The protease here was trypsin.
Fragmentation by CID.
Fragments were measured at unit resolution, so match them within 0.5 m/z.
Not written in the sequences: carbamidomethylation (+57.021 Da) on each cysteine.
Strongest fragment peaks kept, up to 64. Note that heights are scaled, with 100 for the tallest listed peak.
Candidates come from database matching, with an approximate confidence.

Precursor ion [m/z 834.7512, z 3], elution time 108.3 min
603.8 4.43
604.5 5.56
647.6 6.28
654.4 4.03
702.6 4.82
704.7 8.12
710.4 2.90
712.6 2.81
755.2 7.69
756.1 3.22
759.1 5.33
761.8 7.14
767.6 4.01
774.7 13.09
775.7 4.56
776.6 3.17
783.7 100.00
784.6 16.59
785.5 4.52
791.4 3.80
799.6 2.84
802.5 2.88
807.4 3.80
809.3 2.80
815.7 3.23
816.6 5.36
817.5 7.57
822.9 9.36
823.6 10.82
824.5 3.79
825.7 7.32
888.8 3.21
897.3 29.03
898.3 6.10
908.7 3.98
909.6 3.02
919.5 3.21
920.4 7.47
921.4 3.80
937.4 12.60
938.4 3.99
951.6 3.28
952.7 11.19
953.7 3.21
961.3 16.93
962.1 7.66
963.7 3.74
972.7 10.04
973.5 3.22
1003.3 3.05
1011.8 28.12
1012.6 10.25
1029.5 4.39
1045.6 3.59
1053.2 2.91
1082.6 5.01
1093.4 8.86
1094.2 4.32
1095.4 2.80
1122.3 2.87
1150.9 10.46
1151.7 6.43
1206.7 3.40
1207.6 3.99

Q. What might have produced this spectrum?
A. MADYTQNIGTNSPSAALLHTLQR
Confidence in the match: almost certain, 99%

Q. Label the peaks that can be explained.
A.
- y_5, 654.4
- y_13++, 704.7
- b_6, 710.4
- y_15++, 783.7
- y_17++, 897.3
- b_8, 937.4
- b_8 M+1, 938.4
- y_8, 951.6
- y_18++, 961.3
- y_19++, 1011.8
- y_20++, 1093.4
- y_21++, 1150.9
- y_11, 1206.7

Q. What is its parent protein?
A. Golgi SNAP receptor complex member 1 (A0A8W8KCB2), residues 92 to 114 (shared; other genes: 1).